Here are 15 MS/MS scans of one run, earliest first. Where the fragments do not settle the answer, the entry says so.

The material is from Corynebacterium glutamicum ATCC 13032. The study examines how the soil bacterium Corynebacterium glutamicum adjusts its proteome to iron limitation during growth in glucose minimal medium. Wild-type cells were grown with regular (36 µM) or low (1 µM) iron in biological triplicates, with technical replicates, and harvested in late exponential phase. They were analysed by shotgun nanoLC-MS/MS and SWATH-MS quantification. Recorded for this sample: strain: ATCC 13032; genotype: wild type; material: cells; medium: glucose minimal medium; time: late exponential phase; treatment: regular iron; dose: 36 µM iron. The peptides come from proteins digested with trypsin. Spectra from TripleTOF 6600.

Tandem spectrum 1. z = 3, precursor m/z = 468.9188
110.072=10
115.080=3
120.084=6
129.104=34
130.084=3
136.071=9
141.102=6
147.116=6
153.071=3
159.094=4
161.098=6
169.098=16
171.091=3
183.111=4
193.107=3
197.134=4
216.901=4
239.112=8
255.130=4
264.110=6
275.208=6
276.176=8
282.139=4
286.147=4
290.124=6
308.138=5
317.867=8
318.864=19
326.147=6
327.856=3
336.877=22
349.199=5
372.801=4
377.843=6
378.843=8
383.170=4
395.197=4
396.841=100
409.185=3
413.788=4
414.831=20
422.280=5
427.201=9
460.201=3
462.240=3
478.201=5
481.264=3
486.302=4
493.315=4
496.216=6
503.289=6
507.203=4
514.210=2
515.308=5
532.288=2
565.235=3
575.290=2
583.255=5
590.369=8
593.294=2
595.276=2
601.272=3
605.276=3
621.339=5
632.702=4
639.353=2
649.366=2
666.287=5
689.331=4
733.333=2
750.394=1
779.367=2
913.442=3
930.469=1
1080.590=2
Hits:
* STHTSSTLPAFKK, good
Formula: C62H101N17O20
Monoisotopic mass: 1403.7409 Da
Intensity explained: 20%
Marked peaks: 110.072 Imm-H, 129.104 y1-H2O, 275.208 y2, 308.138 b3-H2O, 326.147 b3, 409.185 b4-H2O, 422.280 y3, 427.201 b4, 493.315 y4, 496.216 b5-H2O, 583.255 b6-H2O, 590.369 y5

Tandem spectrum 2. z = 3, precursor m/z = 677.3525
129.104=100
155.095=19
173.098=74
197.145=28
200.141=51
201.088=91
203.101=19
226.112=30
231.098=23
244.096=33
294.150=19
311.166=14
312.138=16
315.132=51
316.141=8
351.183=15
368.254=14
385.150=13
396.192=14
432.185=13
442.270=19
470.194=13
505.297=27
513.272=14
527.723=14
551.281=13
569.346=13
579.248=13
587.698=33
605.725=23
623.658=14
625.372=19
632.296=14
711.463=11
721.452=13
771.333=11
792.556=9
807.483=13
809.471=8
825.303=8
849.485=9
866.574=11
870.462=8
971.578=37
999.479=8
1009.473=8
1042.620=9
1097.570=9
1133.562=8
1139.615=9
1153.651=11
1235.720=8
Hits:
* AENLTENSEAPAKVATGIKS, good
Formula: C85H144N24O33
Monoisotopic mass: 2029.0328 Da
Intensity explained: 21%
Marked peaks: 201.088 b2, 315.132 b3, 505.297 y5, 971.578 y10, 1042.620 y11, 1153.651 y12-H2O

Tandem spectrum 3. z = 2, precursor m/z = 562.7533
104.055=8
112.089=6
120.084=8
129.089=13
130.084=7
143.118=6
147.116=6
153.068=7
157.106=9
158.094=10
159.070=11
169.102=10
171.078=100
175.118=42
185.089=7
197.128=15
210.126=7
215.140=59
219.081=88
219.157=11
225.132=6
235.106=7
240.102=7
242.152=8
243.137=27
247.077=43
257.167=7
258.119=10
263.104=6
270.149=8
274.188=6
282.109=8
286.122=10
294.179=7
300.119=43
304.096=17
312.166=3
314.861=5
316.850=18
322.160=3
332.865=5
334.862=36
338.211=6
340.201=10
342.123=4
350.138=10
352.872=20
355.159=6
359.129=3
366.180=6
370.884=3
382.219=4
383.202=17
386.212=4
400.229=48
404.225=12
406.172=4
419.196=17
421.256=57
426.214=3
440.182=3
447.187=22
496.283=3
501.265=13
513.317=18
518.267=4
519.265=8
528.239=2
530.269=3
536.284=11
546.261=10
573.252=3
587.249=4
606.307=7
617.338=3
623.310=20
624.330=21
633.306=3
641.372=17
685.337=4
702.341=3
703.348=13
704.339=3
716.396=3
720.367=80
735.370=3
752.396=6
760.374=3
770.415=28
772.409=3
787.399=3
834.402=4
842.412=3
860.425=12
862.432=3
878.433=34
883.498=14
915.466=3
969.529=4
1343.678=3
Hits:
* DMGTPSDFVR, firm
Formula: C47H73N13O17S
Monoisotopic mass: 1123.4968 Da
Intensity explained: 40%
Marked peaks: 104.055 Imm-M, 112.089 Imm-R-NH3, 158.094 y1-NH3, 175.118 y1, 219.081 a2, 247.077 b2, 274.188 y2, 282.109 internal PSD-H2O, 300.119 internal PSD, 304.096 b3, 312.166 y5^2, 404.225 y3-NH3, 421.256 y3, 447.187 internal PSDF, 518.267 y4-H2O, 519.265 y4-NH3, 536.284 y4, 623.310 y5, 703.348 y6-NH3, 720.367 y6, 860.425 y8-H2O, 878.433 y8
Likely co-fragmented peptide: ELIEQIPAGR (2+, m/z 563.31): 400.229 y4, 513.317 y5, 641.372 y6, 770.415 y7, 883.498 y8

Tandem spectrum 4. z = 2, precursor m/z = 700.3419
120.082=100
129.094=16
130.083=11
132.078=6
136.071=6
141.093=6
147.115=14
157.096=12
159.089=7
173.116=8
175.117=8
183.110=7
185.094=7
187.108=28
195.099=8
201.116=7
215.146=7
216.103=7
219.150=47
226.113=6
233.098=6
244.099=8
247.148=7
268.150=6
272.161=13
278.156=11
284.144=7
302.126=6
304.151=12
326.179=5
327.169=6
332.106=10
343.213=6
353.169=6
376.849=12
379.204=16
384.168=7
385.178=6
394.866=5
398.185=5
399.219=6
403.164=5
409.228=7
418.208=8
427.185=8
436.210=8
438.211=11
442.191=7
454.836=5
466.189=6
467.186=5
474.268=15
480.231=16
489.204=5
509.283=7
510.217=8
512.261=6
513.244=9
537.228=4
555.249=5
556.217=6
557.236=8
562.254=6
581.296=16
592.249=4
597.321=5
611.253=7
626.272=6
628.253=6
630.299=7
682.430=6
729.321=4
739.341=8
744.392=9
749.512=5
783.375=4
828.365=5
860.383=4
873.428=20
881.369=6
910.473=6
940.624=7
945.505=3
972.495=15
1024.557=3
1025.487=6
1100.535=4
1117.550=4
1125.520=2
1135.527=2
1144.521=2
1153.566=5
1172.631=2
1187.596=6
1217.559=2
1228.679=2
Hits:
* FVGADDTLTTTMK, firm
Formula: C60H98N14O22S
Monoisotopic mass: 1398.6701 Da
Intensity explained: 30%
Marked peaks: 120.082 Imm-F, 147.115 y1, 219.150 a2, 247.148 b2, 278.156 y2, 304.151 internal TTT, 379.204 y3, 513.244 y9^2, 581.296 y5, 910.473 y8, 1025.487 y9, 1135.527 y11-H2O, 1153.566 y11

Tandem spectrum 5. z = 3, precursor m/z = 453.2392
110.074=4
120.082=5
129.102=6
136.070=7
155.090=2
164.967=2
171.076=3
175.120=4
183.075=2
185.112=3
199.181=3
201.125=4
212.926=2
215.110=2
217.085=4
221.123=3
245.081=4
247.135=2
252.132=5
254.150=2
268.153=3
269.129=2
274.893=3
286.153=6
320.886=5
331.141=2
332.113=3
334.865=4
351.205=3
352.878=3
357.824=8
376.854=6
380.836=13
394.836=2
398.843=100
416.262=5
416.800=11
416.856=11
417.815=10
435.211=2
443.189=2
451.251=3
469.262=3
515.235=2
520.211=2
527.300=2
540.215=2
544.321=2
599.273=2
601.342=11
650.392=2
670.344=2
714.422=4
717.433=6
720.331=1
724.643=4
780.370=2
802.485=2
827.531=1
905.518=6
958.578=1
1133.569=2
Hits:
* AQSEDILGQLQR, good
Formula: C56H96N18O21
Monoisotopic mass: 1356.6997 Da
Intensity explained: 10%
Marked peaks: 175.120 y1, 183.075 b2-NH3, 286.153 y2-NH3, 416.262 y3, 544.321 y4, 601.342 y5, 714.422 y6

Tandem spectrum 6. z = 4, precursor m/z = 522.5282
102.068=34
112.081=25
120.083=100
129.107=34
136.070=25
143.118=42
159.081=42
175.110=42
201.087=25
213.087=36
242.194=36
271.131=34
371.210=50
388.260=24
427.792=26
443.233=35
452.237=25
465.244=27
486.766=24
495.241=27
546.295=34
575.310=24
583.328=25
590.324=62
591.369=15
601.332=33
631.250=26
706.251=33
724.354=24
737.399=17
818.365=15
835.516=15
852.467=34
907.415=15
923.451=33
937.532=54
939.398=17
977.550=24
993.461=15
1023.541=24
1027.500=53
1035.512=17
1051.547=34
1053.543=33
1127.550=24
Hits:
* AQLRNPGADAGEAFVTTQLK, tentative
Marked peaks: 120.083 Imm-F, 388.260 y3, 583.328 b5, 737.399 b7, 1051.547 b11

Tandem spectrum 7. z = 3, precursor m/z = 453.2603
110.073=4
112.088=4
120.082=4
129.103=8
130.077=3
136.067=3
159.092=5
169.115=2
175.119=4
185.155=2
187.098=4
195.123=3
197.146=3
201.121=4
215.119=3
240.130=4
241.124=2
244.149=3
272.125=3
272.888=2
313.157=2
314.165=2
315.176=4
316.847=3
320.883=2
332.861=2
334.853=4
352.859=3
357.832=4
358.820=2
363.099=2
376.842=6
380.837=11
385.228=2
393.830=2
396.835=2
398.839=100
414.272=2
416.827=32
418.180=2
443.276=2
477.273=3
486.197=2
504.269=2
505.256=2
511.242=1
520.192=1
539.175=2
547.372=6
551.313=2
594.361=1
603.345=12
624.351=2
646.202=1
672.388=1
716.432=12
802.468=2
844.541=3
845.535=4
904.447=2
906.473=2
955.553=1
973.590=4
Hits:
* IGDVEKLVTEVR, good
Formula: C59H104N16O20
Monoisotopic mass: 1356.7613 Da
Intensity explained: 12%
Marked peaks: 112.088 Imm-R-NH3, 175.119 y1, 313.157 b6-NH3^2, 504.269 y4, 603.345 y5, 716.432 y6, 844.541 y7, 955.553 b9

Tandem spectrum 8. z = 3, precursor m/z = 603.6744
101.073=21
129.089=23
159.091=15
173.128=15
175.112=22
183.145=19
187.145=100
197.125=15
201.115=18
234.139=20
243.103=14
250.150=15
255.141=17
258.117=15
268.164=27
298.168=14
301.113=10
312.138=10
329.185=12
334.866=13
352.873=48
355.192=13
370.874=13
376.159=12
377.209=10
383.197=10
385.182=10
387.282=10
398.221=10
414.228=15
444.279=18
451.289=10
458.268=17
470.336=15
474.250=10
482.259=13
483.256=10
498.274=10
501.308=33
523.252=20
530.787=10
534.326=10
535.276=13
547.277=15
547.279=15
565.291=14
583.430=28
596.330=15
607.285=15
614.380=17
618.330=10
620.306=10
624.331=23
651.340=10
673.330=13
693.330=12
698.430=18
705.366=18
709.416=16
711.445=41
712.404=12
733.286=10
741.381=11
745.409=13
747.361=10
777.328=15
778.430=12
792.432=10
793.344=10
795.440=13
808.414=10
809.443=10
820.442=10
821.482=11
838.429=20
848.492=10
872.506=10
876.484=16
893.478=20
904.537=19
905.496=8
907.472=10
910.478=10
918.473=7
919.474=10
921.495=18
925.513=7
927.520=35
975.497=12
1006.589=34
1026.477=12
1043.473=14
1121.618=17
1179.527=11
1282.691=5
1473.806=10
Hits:
* NGARPQITM[+15.9949]IPLGPLSK, good
Formula: C79H137N23O23S
Monoisotopic mass: 1807.9978 Da
Intensity explained: 14%
Marked peaks: 101.073 Imm-Q, 444.279 y4, 501.308 y5, 596.330 a6, 607.285 b6-NH3, 614.380 y6, 624.331 b6, 711.445 y7, 820.442 b8-H2O, 921.495 b9-CH4SO

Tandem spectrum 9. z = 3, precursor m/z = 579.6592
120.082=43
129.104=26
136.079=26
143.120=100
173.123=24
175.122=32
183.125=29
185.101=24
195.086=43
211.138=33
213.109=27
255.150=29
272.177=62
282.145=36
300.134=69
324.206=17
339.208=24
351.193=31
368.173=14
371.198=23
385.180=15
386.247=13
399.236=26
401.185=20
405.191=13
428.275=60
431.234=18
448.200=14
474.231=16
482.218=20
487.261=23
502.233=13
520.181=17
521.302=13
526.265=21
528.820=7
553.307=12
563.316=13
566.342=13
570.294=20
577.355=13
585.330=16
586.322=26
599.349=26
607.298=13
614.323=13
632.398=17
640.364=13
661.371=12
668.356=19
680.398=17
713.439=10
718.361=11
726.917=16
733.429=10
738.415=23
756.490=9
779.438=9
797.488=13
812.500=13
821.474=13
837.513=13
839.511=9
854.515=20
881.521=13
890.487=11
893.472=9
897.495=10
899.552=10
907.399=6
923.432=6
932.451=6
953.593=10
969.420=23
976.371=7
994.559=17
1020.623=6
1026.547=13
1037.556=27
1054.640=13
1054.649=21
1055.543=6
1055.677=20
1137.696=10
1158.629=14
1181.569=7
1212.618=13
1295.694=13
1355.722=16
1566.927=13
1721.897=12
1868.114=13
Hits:
* GINPSDVTVVVLDRPR, firm
Formula: C75H129N23O24
Monoisotopic mass: 1735.9581 Da
Intensity explained: 23%
Marked peaks: 143.120 a2, 175.122 y1, 255.150 y2-NH3, 272.177 y2, 428.275 y3, 526.265 y4-NH3, 577.355 y10^2, 726.917 y13^2, 738.415 y6-NH3, 854.515 y7, 953.593 y8, 1054.640 y9

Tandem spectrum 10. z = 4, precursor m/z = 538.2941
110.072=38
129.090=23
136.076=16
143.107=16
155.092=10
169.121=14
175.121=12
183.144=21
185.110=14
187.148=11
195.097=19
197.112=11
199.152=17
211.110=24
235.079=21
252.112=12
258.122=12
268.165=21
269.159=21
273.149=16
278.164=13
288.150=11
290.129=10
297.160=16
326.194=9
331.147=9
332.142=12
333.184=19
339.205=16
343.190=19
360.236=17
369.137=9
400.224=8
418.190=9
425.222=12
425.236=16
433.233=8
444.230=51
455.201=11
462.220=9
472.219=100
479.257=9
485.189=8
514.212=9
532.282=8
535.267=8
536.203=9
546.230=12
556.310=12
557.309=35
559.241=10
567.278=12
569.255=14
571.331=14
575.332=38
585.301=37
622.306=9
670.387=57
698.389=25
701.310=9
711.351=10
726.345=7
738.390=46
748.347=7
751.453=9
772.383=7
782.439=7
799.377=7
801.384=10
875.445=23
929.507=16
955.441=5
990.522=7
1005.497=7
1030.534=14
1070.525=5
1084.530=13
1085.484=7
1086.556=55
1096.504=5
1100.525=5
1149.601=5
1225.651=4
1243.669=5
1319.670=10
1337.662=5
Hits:
* RGEEIIPIGVPNHYMGVIR, good
Formula: C96H156N28O26S
Monoisotopic mass: 2149.1466 Da
Intensity explained: 38%
Marked peaks: 110.072 Imm-H, 136.076 Imm-Y, 175.121 y1, 268.165 internal PIG, 472.219 b4, 535.267 y9-NH3^2, 557.309 a5, 567.278 b5-H2O, 575.332 y5, 585.301 b5, 670.387 a6, 698.389 b6, 738.390 y6, 875.445 y7, 1086.556 y9

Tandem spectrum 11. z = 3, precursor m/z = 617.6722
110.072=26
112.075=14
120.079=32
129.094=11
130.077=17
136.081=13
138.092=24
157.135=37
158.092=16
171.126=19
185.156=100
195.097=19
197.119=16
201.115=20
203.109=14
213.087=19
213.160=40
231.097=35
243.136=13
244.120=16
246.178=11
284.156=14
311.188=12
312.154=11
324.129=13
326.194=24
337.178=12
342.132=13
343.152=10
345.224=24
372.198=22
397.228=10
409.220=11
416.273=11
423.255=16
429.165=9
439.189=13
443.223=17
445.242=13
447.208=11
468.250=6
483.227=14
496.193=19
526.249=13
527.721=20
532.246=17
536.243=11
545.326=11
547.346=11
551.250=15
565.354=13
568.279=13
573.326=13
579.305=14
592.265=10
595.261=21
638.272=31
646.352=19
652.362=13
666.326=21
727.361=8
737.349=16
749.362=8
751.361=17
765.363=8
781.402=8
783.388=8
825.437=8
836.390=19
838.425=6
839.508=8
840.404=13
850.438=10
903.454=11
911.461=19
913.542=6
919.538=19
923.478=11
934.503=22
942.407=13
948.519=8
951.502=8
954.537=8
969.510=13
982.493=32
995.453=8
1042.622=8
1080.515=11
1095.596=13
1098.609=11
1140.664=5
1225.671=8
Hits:
* IVALETEIAAGHWDVVK, good
Formula: C85H135N21O25
Monoisotopic mass: 1849.9938 Da
Intensity explained: 11%
Marked peaks: 110.072 Imm-H, 213.160 b2, 246.178 y2, 646.352 y5, 911.461 y8, 982.493 y9, 1095.596 y10

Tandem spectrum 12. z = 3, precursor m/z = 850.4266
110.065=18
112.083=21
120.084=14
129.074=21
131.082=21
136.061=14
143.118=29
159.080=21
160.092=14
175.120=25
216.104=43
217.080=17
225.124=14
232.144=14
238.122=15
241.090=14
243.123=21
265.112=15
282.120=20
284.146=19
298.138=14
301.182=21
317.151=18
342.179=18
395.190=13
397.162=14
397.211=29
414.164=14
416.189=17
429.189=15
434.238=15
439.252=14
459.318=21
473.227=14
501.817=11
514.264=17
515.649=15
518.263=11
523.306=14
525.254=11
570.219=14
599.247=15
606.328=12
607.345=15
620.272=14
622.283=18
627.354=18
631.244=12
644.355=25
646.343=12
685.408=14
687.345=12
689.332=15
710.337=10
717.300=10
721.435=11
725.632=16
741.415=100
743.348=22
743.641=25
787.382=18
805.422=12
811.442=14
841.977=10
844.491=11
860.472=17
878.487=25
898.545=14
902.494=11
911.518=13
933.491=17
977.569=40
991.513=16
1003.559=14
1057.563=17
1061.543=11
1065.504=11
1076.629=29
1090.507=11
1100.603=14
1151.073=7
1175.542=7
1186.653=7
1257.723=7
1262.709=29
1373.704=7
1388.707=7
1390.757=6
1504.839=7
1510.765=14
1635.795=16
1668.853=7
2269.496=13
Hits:
* SAGIEIEESENQWVVHPGEILGR, good
Formula: C111H173N31O38
Monoisotopic mass: 2548.2558 Da
Intensity explained: 26%
Marked peaks: 131.082 a2, 159.080 b2, 175.120 y1, 232.144 y2, 397.211 internal PGEI, 429.189 internal NQW, 627.354 y6-NH3, 741.415 y7, 860.472 y8-H2O, 878.487 y8, 977.569 y9, 1076.629 y10, 1151.073 b21-NH3^2, 1262.709 y11, 1390.757 y12, 1504.839 y13

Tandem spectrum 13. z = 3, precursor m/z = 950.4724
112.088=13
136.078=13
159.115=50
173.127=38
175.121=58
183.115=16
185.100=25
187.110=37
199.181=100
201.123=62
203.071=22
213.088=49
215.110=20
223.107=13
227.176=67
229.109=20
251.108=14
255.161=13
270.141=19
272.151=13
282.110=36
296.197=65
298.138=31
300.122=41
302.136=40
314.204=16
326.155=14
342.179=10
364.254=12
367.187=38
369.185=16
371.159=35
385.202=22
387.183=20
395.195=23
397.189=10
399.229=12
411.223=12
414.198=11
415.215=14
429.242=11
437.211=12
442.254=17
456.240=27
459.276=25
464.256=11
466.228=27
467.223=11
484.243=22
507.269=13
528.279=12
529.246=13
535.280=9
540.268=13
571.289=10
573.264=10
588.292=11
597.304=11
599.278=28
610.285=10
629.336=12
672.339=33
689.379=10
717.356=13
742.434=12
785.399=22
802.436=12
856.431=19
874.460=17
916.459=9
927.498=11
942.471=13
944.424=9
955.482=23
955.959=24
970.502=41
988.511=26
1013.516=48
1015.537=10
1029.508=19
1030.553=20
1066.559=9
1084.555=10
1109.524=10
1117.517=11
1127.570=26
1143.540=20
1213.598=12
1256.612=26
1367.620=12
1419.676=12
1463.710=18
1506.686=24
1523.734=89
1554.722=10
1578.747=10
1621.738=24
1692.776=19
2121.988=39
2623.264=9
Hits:
* ILSVDSLPDSLADSYENPMLTEAGRR, good
Formula: C121H197N33O44S
Monoisotopic mass: 2848.3913 Da
Intensity explained: 42%
Marked peaks: 112.088 Imm-R-NH3, 136.078 Imm-Y, 175.121 y1, 199.181 a2, 227.176 b2, 282.110 internal PDS-H2O, 296.197 b3-H2O, 300.122 internal PDS, 302.136 internal SVD, 314.204 b3, 442.254 y4-NH3, 459.276 y4, 484.243 internal PDSLA, 507.269 y9-NH3^2, 571.289 y5-NH3, 672.339 y6-NH3, 689.379 y6, 916.459 y8-NH3, 1013.516 y9-NH3, 1030.553 y9, 1109.524 y20-NH3^2, 1127.570 y10-NH3, 1256.612 y11-NH3, 1419.676 y12-NH3, 1506.686 y13-NH3, 1523.734 y13, 1621.738 y14-NH3, 1692.776 y15-NH3, 2121.988 y19, 2623.264 y24

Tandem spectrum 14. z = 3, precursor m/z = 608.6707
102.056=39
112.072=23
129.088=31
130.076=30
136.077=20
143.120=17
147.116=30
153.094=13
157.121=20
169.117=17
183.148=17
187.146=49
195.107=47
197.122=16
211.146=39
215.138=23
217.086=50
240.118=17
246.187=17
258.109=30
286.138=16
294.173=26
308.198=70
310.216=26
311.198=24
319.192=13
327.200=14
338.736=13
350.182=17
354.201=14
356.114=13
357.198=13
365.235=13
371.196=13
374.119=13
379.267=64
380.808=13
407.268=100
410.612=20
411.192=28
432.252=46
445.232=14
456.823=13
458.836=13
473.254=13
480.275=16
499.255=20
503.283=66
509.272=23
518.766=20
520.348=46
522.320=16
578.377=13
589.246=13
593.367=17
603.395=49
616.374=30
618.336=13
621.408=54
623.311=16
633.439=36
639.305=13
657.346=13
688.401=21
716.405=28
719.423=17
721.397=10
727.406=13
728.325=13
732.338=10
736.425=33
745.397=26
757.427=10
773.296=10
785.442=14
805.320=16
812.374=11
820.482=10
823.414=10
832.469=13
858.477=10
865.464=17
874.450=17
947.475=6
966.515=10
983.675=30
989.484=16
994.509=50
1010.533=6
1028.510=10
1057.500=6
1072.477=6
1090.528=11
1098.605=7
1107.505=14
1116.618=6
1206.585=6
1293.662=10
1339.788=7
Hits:
* LTPPLVITDEEIADAVK, firm
Formula: C82H138N18O28
Monoisotopic mass: 1822.9928 Da
Intensity explained: 37%
Marked peaks: 102.056 Imm-E, 147.116 y1, 187.146 a2, 215.138 b2, 258.109 internal ADA, 286.138 internal DAV, 308.198 internal PPL, 310.216 internal PLV, 371.196 internal IADA, 374.119 internal DEE, 407.268 internal PPLV, 432.252 y4, 503.283 y5, 520.348 internal PPLVI, 522.320 b5, 603.395 b6-H2O, 616.374 y6, 621.408 b6, 727.406 y7-H2O, 745.397 y7, 874.450 y8, 989.484 y9, 1090.528 y10

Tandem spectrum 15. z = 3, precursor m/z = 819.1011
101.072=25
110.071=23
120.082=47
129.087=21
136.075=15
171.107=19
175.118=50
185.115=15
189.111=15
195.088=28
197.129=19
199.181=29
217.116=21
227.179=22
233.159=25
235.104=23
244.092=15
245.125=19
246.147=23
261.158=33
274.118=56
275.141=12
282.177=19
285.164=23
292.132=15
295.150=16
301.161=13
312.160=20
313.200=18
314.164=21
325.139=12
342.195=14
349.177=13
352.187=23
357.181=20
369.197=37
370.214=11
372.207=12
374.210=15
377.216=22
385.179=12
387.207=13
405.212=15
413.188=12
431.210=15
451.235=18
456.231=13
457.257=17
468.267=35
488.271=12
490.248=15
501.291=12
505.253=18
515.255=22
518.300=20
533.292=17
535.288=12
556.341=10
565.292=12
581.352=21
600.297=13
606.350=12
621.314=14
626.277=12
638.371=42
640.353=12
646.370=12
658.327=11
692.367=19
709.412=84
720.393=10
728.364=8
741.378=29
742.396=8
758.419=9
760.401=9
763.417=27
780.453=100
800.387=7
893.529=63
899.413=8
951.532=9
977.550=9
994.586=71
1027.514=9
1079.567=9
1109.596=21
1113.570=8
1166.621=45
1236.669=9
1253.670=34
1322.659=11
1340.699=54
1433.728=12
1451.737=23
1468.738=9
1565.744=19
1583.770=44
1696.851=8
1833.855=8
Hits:
* GAIGSFLLIDQSSGDTLAAGLVGHR, firm
Formula: C107H175N31O35
Monoisotopic mass: 2454.2867 Da
Intensity explained: 50%
Marked peaks: 101.072 a2, 110.071 Imm-H, 120.082 Imm-F, 175.118 y1, 195.088 internal GH, 244.092 internal DQ, 261.158 internal FL, 295.150 y2-NH3, 369.197 y3, 405.212 internal IGSF, 451.235 y4-NH3, 468.267 y4, 515.255 b6-H2O, 581.352 y5, 638.371 y6, 709.412 y7, 763.417 y8-NH3, 780.453 y8, 893.529 y9, 977.550 y10-NH3, 994.586 y10, 1109.596 y11, 1166.621 y12, 1253.670 y13, 1322.659 y14-H2O, 1340.699 y14, 1451.737 y15-NH3, 1468.738 y15, 1565.744 y16-H2O, 1583.770 y16, 1696.851 y17